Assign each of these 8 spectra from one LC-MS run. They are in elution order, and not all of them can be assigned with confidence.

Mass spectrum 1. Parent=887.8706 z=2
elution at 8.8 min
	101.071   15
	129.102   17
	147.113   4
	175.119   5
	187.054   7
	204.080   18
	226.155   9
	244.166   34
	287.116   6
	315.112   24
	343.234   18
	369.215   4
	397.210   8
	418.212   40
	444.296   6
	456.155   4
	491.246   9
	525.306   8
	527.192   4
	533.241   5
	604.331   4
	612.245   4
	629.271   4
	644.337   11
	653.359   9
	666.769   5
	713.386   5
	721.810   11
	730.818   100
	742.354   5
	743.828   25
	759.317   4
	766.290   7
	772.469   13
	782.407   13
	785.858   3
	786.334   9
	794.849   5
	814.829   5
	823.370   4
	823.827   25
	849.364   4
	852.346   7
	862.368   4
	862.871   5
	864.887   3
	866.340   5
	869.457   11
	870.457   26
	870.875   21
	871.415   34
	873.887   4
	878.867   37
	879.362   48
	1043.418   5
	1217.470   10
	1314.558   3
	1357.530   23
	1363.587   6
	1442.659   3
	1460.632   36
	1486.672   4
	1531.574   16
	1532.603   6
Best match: unidentified

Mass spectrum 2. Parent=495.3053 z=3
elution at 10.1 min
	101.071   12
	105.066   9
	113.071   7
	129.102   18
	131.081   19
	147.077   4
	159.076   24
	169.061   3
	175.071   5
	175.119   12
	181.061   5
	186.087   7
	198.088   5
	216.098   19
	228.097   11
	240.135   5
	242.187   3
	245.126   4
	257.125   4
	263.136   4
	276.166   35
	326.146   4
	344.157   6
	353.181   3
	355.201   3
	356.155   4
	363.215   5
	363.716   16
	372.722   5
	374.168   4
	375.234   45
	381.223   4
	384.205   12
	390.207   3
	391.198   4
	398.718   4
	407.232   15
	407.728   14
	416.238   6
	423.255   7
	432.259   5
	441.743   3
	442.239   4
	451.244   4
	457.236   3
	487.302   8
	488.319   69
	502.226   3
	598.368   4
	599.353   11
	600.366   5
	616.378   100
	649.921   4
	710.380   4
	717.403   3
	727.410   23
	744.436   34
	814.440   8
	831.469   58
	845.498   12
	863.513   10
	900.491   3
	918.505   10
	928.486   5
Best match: unidentified
Part of the spectrum fits: ASSQQLVTR (2+), giving 159.076 is b(2); 175.119 is y(1); 276.166 is y(2); 374.168 is b(4); 375.234 is y(3); 488.319 is y(4); 502.226 is b(5); 616.378 is y(5); 744.436 is y(6); 831.469 is y(7); 918.505 is y(8)

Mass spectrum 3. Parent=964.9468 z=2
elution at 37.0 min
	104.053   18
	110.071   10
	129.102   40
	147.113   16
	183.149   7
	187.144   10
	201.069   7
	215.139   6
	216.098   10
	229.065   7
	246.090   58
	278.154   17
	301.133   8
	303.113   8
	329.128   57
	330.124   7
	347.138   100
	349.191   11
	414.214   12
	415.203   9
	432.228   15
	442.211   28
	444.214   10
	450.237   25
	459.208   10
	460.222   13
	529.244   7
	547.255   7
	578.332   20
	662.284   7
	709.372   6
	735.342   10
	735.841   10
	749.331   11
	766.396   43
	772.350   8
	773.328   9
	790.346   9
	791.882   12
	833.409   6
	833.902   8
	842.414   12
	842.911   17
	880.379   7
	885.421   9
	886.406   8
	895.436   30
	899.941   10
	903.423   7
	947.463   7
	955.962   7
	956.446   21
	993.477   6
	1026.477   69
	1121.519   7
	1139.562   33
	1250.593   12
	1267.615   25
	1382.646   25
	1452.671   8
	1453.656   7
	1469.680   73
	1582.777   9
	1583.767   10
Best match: unidentified

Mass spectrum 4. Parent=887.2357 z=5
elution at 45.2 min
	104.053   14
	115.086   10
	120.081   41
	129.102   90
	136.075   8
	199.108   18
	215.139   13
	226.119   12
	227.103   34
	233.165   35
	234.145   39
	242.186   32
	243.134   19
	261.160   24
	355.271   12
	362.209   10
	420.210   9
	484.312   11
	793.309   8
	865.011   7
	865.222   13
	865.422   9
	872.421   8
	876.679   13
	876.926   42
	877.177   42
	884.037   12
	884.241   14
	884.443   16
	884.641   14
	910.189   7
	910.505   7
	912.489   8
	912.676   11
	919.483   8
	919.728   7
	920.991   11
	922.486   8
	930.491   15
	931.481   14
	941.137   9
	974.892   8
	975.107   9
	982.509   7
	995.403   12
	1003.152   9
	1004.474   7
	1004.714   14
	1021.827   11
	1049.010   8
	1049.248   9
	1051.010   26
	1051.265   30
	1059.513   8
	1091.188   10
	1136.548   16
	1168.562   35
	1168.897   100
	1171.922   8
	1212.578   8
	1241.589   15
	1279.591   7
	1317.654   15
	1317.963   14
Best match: unidentified

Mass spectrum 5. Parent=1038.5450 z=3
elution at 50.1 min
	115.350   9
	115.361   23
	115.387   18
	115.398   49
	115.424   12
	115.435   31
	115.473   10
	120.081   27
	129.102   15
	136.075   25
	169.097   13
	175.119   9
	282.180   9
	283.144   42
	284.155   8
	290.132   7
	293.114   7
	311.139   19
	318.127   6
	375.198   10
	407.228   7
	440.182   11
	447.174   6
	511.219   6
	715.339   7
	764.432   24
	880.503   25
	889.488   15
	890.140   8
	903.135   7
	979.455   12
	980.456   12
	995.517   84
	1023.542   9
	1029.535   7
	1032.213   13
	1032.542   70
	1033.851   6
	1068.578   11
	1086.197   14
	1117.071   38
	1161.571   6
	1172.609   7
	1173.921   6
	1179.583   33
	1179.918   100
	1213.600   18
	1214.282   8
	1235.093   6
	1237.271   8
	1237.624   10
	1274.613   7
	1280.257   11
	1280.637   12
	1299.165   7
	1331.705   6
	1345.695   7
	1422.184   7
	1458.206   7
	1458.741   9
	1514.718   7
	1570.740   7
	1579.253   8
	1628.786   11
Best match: unassigned

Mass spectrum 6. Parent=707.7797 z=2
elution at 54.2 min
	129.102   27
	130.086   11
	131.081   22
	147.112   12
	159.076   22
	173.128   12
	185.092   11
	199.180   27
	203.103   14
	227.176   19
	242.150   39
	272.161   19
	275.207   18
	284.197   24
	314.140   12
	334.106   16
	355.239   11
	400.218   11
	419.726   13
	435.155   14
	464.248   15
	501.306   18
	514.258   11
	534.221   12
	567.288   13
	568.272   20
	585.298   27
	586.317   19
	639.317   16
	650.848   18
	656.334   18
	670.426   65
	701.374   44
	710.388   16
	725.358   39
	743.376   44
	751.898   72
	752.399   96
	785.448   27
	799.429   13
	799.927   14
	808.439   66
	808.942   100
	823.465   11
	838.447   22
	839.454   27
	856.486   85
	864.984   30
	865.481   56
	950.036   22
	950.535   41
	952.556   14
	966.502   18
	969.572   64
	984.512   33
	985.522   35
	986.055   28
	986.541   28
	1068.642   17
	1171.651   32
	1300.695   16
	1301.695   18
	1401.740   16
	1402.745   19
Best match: SDYYCEYCGRR (0.60) or none of these (0.40)
Fragment ions: none

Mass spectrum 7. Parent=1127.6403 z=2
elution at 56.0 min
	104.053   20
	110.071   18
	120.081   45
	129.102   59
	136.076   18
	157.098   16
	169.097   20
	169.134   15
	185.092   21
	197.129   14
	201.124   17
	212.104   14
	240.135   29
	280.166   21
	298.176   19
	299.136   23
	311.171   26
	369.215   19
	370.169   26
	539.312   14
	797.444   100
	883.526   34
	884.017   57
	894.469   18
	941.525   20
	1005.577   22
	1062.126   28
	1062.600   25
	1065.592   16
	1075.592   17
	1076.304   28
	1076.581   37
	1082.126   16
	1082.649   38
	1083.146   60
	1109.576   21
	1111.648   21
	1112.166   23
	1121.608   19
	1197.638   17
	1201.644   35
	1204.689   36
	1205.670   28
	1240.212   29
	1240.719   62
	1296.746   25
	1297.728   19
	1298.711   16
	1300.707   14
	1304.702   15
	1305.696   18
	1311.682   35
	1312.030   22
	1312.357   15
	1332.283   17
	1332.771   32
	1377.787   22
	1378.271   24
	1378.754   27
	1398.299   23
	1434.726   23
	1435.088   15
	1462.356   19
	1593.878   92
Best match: FSSLLLPPVVPYPAEWVLAR (0.40) or none of these (0.60)
Fragment ions: 120.081 is imm F; 136.076 is imm Y; 797.444 is y(14)^2; 941.525 is y(8); 1201.644 is y(10); 1300.707 is y(11); 1593.878 is y(14)

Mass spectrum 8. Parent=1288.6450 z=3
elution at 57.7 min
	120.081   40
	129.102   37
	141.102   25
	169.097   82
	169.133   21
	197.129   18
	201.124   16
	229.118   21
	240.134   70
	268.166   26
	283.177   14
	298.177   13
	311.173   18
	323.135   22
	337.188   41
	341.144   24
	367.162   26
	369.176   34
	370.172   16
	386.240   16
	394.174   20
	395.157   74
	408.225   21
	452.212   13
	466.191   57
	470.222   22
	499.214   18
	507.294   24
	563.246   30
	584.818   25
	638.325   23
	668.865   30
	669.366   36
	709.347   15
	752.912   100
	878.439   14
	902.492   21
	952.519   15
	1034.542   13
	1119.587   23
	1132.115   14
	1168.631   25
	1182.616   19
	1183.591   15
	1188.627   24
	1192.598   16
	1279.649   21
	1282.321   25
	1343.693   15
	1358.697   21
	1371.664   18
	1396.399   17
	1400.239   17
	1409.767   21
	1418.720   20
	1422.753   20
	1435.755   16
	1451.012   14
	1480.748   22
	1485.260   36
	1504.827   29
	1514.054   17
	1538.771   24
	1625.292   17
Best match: M(ox)SFDIRLDALQYHSQPRPGKVETLPCKPCFSQR (0.55) or none of these (0.45)
Fragment ions: 120.081 is imm F; 369.176 is y(6)^2; 1279.649 is y(11); 1343.693 is b(23)^2; 1400.239 is b(24)^2; 1435.755 is y(25)^2

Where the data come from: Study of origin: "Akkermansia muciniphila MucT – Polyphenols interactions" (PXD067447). Organism of origin: Akkermansia muciniphila ATCC BAA-835. Experimental condition: strain: MucT (ATCC BAA-835); material: cells; medium: basal medium; treatment: vehicle control; time: 21 h. Digestion protease: trypsin. Instrument: Orbitrap Exploris 480 (fragmentation by HCD).